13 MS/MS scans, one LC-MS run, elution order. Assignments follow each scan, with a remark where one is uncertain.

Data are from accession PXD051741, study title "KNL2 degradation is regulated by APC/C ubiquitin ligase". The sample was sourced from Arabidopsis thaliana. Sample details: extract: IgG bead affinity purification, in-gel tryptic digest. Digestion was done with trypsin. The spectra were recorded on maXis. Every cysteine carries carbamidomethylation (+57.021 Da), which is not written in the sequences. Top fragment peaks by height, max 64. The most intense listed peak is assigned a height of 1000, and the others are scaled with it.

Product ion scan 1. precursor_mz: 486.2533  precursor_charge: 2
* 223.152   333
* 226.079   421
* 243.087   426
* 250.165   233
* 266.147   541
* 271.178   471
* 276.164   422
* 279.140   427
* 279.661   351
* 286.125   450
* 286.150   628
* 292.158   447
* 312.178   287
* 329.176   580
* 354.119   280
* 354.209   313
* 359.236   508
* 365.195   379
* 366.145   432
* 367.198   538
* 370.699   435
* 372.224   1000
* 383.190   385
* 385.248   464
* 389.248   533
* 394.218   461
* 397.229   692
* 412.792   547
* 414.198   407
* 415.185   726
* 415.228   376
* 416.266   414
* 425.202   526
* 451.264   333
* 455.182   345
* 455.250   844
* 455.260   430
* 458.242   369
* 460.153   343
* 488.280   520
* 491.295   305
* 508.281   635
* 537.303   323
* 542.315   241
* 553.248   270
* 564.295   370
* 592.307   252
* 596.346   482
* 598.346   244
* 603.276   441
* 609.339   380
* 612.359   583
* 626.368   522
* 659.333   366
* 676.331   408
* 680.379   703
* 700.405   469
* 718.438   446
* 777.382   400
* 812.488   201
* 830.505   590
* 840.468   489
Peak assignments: y3+ +YLR (451.264), y4+ +G (508.281), y5+ +T (609.339), y6+ +A (680.379), y2-NH3+ (271.178), y5-NH3+ (592.307)
Assignment: QYATGYLR
Assignment confidence: 0.70
Runners-up: n/a

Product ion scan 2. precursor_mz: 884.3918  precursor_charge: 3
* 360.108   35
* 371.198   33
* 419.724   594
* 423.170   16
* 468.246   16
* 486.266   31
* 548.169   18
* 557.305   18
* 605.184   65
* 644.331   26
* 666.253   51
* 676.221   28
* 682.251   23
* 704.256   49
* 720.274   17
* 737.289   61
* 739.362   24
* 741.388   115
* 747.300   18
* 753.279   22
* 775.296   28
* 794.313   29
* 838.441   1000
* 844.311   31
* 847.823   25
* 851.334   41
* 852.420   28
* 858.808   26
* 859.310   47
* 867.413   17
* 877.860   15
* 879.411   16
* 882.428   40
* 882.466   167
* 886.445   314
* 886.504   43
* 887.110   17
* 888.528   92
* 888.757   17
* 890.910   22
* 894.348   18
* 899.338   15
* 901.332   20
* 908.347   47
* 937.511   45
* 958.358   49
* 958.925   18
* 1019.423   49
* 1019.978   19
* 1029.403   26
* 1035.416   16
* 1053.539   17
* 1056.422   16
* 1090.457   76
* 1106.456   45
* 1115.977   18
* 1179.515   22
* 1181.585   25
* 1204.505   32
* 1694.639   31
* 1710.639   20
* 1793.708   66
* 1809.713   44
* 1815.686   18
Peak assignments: no ion series assigned
Assignment: none found

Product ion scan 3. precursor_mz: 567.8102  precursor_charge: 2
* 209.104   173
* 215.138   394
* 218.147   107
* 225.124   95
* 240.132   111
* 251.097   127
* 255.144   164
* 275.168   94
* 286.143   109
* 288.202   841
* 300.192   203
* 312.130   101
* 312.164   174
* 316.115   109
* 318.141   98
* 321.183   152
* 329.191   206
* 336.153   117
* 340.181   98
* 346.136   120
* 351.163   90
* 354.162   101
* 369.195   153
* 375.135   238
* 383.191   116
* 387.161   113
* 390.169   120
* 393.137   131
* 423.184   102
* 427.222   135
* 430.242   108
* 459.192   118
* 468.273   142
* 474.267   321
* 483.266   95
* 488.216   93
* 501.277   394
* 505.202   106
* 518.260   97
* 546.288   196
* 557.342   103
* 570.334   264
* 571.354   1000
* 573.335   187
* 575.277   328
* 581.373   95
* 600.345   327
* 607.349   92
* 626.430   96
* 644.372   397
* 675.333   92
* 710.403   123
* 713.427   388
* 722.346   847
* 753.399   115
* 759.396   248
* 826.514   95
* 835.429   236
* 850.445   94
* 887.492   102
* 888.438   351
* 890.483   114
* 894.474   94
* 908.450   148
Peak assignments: y2+ +AK (218.147), y5+ +GQD (518.260), y6+ +G (575.277), y7+ +F (722.346), y8+ +I (835.429), b3+ +SLV (300.192)
Assignment: SLVIFGGQDAK
Assignment confidence: 0.80
Runners-up: n/a

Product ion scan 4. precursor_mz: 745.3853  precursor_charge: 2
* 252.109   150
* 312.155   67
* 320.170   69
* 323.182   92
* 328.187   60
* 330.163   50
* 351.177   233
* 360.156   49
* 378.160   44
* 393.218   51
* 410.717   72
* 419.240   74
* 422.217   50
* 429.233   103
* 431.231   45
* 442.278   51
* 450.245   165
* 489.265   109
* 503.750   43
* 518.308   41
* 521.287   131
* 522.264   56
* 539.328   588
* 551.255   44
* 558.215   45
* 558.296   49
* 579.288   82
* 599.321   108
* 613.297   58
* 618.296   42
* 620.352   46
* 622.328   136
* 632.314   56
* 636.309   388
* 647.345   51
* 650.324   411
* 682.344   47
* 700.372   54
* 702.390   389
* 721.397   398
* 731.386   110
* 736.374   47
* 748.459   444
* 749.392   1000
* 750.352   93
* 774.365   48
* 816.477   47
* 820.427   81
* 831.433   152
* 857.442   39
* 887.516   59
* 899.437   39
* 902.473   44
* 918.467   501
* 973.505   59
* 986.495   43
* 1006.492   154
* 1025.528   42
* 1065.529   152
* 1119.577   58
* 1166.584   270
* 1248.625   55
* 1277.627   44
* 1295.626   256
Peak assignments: no ion series assigned
Assignment: no peptide assigned

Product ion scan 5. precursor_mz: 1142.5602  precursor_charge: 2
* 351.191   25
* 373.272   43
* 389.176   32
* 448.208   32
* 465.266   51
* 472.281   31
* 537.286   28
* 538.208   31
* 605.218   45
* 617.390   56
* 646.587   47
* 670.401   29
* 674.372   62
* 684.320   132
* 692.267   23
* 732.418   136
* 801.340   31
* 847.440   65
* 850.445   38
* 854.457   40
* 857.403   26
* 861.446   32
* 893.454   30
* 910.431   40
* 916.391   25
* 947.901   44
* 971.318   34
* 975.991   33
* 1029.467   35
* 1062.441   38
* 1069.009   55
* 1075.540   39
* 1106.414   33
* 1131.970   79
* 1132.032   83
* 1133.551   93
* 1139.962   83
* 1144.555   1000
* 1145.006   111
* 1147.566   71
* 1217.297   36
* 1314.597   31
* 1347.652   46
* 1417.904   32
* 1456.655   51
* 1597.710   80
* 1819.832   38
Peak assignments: no ion series assigned
Assignment: unassigned

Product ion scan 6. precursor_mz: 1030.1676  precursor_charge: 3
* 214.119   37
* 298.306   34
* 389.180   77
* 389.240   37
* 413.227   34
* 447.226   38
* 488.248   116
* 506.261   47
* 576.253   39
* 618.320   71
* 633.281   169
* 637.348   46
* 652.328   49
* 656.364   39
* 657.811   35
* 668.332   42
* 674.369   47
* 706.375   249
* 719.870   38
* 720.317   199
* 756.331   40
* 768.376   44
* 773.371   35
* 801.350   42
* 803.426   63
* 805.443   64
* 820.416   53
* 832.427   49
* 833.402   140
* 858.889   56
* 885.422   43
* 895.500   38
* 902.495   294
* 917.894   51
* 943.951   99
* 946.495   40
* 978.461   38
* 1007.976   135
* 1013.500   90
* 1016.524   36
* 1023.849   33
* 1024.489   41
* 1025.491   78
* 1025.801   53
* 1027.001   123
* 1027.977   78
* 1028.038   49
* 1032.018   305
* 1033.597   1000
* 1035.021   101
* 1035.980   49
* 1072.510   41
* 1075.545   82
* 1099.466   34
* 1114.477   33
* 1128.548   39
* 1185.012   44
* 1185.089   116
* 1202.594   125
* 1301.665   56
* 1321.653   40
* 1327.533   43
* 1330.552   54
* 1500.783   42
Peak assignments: no ion series assigned
Assignment: unassigned

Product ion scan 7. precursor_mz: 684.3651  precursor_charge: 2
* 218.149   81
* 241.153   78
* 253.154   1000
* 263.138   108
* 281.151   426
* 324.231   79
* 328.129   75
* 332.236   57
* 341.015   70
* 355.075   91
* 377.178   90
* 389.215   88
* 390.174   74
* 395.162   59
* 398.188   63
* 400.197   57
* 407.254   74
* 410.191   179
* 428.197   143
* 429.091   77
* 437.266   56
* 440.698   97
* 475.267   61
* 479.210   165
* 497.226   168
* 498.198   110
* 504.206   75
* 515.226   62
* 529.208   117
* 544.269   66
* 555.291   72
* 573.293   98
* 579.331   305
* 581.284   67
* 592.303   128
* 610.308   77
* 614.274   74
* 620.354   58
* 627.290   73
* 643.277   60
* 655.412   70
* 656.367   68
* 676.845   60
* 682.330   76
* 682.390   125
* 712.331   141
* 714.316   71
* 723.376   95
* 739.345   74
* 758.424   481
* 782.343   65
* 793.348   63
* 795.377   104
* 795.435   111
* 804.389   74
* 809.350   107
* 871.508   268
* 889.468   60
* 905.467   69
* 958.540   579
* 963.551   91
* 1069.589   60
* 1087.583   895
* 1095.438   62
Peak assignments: no ion series assigned
Assignment: unassigned

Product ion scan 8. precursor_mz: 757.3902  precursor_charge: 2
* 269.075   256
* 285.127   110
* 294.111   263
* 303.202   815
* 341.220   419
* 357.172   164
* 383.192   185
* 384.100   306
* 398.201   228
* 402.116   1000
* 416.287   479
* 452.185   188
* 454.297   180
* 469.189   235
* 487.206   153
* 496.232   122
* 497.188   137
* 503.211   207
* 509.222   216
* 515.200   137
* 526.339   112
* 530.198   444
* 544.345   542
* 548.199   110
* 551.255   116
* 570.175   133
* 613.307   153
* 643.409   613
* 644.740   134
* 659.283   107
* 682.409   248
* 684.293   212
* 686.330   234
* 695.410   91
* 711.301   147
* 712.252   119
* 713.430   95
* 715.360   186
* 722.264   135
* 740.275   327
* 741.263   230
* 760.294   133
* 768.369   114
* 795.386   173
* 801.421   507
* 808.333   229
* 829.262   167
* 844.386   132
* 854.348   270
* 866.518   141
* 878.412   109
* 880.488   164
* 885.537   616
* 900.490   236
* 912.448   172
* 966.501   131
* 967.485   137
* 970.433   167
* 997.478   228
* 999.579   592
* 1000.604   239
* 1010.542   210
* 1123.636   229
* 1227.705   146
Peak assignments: no ion series assigned
Assignment: no peptide assigned

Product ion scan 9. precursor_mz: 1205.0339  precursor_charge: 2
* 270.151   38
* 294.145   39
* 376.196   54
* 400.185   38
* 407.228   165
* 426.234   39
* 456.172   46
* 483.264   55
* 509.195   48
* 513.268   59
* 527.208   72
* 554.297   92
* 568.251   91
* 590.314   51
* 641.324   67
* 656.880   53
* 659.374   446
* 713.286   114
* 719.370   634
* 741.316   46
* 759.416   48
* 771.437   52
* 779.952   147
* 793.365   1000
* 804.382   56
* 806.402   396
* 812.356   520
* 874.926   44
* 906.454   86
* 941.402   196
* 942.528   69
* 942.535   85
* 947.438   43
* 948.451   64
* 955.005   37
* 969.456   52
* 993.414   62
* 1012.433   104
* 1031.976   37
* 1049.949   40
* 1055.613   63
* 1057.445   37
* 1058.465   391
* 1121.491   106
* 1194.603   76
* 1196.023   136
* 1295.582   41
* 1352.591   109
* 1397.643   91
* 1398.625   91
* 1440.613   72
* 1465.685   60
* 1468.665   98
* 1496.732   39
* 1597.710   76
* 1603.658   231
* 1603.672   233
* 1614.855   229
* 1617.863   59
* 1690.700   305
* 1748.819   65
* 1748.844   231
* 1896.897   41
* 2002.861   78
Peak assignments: no ion series assigned
Assignment: no reliable match
A peptide near this m/z would explain some peaks: VLDALFPSVLGGTCAIPGAFGCGK (2+), giving y5+ (568.251), b6+ (659.374), y8+ (793.365), y9+ (906.454), b9+ (942.528), b10+ (1055.613), y13+ (1295.582), y15+ (1465.685), b16+ (1614.855), y18+ (1748.844)

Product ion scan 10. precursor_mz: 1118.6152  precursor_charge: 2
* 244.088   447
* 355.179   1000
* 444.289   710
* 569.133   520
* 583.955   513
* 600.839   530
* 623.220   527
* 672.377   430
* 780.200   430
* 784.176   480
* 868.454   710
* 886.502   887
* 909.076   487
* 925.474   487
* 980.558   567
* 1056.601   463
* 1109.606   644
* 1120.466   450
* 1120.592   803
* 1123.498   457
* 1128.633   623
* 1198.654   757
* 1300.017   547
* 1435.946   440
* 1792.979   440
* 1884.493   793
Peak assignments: no ion series assigned
Assignment: no reliable match

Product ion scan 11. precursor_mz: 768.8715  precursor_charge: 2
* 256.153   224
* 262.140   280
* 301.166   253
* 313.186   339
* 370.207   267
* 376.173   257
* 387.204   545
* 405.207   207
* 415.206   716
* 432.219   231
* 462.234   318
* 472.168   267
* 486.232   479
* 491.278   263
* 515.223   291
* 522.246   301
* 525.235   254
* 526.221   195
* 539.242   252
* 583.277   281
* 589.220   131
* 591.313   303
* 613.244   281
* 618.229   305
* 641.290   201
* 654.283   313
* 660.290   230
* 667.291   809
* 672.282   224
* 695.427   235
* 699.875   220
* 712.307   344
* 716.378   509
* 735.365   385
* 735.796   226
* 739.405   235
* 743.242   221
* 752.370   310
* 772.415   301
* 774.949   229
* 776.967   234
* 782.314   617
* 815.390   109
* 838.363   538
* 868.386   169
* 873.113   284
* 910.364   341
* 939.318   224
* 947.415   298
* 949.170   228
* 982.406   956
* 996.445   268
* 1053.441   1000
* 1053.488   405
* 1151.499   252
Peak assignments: y11+ (1053.488), b3+ +LWS (387.204), b11+ (1151.499)
Assignment: LWSPGTSSSTM[+15.9949]APAK
Assignment confidence: 0.35
Runners-up: n/a

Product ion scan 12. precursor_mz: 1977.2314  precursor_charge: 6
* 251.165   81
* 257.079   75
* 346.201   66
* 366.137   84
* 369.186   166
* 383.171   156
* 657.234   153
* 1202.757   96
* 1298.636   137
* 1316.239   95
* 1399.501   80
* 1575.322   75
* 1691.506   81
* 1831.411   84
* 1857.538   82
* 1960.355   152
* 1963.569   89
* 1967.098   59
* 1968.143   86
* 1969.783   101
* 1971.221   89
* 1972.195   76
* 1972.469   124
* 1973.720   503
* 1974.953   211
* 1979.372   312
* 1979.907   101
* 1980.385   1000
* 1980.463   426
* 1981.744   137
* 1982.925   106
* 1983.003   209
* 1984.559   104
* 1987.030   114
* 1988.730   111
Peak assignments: no ion series assigned
Assignment: unidentified

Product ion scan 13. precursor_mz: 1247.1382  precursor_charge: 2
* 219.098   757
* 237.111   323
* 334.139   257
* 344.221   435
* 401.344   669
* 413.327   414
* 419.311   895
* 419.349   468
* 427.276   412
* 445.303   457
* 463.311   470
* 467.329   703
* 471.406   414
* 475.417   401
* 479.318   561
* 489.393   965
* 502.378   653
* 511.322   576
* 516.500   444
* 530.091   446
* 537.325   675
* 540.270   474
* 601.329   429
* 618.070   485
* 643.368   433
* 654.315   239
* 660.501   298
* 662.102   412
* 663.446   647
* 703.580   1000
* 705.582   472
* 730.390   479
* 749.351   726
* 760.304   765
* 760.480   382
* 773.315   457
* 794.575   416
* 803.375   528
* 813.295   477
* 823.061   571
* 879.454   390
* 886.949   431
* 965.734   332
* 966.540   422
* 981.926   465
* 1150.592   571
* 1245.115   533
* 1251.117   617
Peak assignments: no ion series assigned
Assignment: no reliable match